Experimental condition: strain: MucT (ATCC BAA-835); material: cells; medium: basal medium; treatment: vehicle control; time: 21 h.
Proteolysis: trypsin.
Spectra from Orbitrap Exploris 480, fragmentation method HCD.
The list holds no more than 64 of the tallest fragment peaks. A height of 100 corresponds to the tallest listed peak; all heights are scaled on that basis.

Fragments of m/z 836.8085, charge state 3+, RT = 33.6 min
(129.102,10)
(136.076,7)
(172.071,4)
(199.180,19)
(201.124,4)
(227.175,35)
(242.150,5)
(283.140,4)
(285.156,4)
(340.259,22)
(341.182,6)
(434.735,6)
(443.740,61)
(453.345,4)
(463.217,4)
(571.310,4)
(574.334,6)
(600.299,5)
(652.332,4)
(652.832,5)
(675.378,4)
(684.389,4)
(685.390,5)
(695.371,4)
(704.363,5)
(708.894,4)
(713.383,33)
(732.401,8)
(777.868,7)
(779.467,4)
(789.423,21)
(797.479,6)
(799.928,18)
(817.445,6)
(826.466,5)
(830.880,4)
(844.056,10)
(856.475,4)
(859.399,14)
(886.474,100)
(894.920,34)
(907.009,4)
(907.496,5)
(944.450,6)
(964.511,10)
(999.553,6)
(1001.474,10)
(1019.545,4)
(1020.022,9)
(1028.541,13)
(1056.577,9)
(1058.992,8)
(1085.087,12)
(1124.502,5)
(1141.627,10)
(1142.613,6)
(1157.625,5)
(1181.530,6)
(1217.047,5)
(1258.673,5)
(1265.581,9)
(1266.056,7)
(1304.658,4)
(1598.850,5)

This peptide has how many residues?
It contains 25 residues.

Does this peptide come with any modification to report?
No, there is none to report.

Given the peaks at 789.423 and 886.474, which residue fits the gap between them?
The two peaks differ by 97.051; this matches proline (P), residue mass 97.053.

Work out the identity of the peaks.
574.334 y6 | 675.378 y7 | 732.401 y8 | 789.423 y9 | 886.474 y10 | 443.740 y10²⁺ | 999.553 y11 | 1056.577 y12 | 1157.625 y13 | 1258.673 y14 | 1598.850 y17 | 799.928 y17²⁺ | 856.475 y18²⁺ | 964.511 y20²⁺ | 1028.541 y21²⁺ | 1085.087 y22²⁺ | 1141.627 y23²⁺ | 227.175 b2 | 340.259 b3 | 453.345 b4 | 797.479 b7 | 434.735 y10-H2O²⁺ | 1019.545 y21-H2O²⁺ | 1020.022 y21-NH3²⁺ | 779.467 b7-H2O | 199.180 a2 | 242.150 int(LQ) | 341.182 int(PDK) | 600.299 int(PDKTTG)

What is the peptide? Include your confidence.
1. ILLLQDTLPDKTTGLPGGTGSAIAR (prob. 99%)

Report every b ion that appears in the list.
b2, b3, b4 and b7.

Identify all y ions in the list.
y6, y7, y8, y9, y10, y11, y12, y13, y14, y17, y18, y20, y21, y22 and y23.

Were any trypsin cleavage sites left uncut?
1 in total, after K11.

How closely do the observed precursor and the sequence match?
The calculated m/z comes out at 836.8059, for an error of +3.1 ppm.